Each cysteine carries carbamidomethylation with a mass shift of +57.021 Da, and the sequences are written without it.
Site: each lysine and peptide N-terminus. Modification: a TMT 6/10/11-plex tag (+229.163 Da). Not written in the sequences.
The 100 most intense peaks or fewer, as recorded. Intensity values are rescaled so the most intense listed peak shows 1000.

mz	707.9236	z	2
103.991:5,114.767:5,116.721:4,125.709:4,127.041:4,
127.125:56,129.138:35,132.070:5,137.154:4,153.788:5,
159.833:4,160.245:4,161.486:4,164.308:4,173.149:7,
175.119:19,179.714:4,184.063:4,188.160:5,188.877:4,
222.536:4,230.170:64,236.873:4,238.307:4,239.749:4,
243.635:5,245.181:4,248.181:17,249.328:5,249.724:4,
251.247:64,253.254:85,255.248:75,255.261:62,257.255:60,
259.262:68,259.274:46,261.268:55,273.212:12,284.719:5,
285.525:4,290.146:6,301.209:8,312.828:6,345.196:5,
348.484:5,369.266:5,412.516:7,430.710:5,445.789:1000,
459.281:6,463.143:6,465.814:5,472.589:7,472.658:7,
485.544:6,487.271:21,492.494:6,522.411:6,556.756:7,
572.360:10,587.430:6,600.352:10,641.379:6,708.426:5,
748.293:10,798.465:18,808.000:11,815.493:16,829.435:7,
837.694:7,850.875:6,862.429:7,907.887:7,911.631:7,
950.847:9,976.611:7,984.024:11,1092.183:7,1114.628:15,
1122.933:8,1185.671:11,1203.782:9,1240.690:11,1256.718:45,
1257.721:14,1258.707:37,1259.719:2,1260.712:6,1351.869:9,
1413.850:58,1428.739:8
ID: AGEIPAKDR
Estimated probability: 90%
Elemental formula: C56[13C]8H109N15[15N]2O18
Monoisotopic mass: 1413.8346 Da
Mass error: -1.3 ppm
Intensity explained: 13%
Cleavages seen: 5 of 8
From protein: NADH dehydrogenase [ubiquinone] 1 beta subcomplex subunit 4 (MGAL_10B013006, A0A8B6D1E5)
Position in protein: 110-118
Measured neutral mass: 1413.833 Da
Order taken from the database: G2-E3, P5-K7
Matched peaks: reporter ion 127.125, reporter ion 129.138, y_1+ 175.119, tag ion 230.170, a_1+ 273.212, y_2+ 290.146, b_1+ 301.209, a_3+ 459.281, b_3+ 487.271, a_4+ 572.360, b_4+ 600.352, y_5-NH3+ 798.465, y_5+ 815.493, y_8+ 1114.628

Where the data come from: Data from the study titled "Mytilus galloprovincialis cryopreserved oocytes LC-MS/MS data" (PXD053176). The sample originates from Mytilus galloprovincialis. Experimental condition: material: oocytes; multiplexed conditions: seawater control, DMSO 1.5 M, ethylene glycol 1.5 M, each cryoprotectant with flash freezing or monitored slow freezing; fraction: 4. Proteins were cut into peptides with trypsin. Mass spectrometer: LTQ Orbitrap Elite.